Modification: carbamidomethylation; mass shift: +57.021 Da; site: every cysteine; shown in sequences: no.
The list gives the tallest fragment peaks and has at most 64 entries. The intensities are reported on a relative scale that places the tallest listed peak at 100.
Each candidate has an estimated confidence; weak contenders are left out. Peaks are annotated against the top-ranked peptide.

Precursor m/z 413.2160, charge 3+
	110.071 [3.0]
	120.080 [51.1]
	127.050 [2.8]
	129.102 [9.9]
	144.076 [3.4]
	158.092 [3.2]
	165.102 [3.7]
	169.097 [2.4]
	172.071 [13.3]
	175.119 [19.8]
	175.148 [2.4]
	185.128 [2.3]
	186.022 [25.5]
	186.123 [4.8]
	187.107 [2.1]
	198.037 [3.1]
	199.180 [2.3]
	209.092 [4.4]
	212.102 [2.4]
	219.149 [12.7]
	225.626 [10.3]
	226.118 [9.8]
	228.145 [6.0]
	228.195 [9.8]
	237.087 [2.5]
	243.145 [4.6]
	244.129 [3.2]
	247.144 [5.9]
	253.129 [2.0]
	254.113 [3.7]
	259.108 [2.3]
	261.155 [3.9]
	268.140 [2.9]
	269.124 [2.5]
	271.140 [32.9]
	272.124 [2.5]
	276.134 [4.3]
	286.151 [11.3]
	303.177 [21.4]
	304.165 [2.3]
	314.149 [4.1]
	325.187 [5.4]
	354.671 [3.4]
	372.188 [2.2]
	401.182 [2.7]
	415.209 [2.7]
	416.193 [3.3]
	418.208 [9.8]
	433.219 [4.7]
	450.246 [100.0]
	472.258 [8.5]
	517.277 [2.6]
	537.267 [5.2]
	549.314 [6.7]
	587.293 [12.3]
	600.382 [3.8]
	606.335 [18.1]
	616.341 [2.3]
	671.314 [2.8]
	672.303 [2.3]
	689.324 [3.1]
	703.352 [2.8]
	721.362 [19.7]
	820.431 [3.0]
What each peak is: 175.119 = y1; 303.177 = y2; 450.246 = y3; 225.626 = y3(2+); 549.314 = y4; 606.335 = y5; 721.362 = y6; 820.431 = y7; 172.071 = b2; 271.140 = b3; 418.208 = b4; 517.277 = b5; 689.324 = b7; 158.092 = y1-NH3; 286.151 = y2-NH3; 433.219 = y3-NH3; 703.352 = y6-H2O; 253.129 = b3-H2O; 254.113 = b3-NH3; 401.182 = b4-NH3; 671.314 = b7-H2O; 672.303 = b7-NH3; 144.076 = a2; 243.145 = a3; 219.149 = int VF-CO; 247.144 = int VF; 272.124 = int VDG; 276.134 = int FQ; 304.165 = int GVF; 120.080 = imm F
Plausible peptides:
  NGVFVDGVFQR (almost certain)
Mods: none
Molecular formula: C56H84N16O16
Precursor mass error: +0.8 ppm
Intensity explained: 70%
Bonds covered: 9 of 10
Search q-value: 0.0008
Protein match: Forkhead box protein K2 (FOXK2, Q01167)
Taxon: Homo sapiens

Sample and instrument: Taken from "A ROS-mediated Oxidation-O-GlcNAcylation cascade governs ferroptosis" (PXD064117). Sample: Homo sapiens. Experimental condition: material: immunoprecipitated FOXK2 protein; extract: FOXK2 immunoprecipitation, S-Trap digest. Digestion protease: trypsin. Data were collected with HCD fragmentation on Orbitrap Fusion Lumos.